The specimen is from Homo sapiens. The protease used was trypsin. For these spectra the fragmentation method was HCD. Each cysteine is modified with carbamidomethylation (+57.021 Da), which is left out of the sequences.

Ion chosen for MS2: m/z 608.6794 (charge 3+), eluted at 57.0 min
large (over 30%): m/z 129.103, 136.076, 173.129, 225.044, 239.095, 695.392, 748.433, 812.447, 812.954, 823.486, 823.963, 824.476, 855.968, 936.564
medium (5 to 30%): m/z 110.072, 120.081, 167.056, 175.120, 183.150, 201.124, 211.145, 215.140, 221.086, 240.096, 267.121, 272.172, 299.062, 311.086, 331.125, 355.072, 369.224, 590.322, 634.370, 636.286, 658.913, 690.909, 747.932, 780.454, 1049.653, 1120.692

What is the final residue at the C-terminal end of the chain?
Arginine, written R.

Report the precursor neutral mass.
Neutral mass = 3 × (m/z − 1.00728) = 1823.016 Da.

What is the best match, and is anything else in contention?
#1 ISENLM[Oxidation]AIIKPYFLR: 0.99

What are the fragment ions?
F immonium	120.081
Y immonium	136.076
a2	173.129
y1	175.120
b2	201.124
SEN internal	331.125
y10²⁺	634.370
y11-CH4SO²⁺	658.913
y11²⁺	690.909
y5	695.392
y12²⁺	747.932
y12²⁺ M+1	748.433
y13-CH4SO²⁺	780.454
y13²⁺	812.447
y13²⁺ M+1	812.954
y6	823.486
y14²⁺	855.968
y7	936.564
y8	1049.653
y9	1120.692